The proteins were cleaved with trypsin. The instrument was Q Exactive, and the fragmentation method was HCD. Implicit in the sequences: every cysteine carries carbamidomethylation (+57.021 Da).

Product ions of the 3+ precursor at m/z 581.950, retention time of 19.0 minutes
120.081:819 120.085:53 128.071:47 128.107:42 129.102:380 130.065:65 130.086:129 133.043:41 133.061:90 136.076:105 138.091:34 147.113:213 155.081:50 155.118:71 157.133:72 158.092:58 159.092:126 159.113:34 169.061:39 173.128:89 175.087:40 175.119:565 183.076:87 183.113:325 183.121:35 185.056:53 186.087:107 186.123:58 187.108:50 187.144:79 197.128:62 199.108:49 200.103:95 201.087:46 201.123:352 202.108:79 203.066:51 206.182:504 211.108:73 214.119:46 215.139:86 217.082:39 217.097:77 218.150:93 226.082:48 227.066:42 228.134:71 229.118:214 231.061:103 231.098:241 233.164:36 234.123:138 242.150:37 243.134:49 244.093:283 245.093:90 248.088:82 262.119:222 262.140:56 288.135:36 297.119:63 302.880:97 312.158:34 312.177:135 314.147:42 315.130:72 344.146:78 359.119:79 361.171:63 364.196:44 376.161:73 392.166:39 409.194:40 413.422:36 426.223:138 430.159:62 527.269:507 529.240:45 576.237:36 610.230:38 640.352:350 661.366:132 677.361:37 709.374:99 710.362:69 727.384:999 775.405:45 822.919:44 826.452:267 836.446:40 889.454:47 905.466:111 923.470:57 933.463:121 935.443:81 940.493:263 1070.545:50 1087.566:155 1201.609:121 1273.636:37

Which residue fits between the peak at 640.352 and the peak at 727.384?
Difference 87.032, in line with serine (S) (residue mass 87.032).

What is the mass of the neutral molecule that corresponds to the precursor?
The calculation (m/z − 1.00728) × 3 returns 1742.828 Da.

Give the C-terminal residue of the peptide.
It is arginine (R).

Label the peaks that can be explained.
ion	m/z
y1	175.119
y2	312.177
y3	426.223
y4	527.269
y5	640.352
y6	727.384
y6²⁺	364.196
y7	826.452
y8	940.493
y9	1087.566
y10	1201.609
b2	229.118
b3	344.146
y1-NH3	158.092
y3-NH3	409.194
y6-H2O	709.374
y6-NH3	710.362
y8-NH3	923.470
y9-NH3	1070.545
b2-H2O	211.108
a2	201.123
VS-CO internal	159.113
AN internal	186.087
NV-CO internal	186.123
VS internal	187.108
LT-CO internal	187.144
LT-H2O internal	197.128
QA internal	200.103
DD-CO internal	203.066
NV internal	214.119
LT internal	215.139
DD internal	231.061
NF-CO internal	234.123
DQ internal	244.093
NF internal	262.119
QAN internal	314.147
DQA internal	315.130
DDQ internal	359.119
NFN internal	376.161
DDQA internal	430.159
F immonium	120.081

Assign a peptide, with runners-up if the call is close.
LDDQANFNVSLTNHR
Match probability: 99%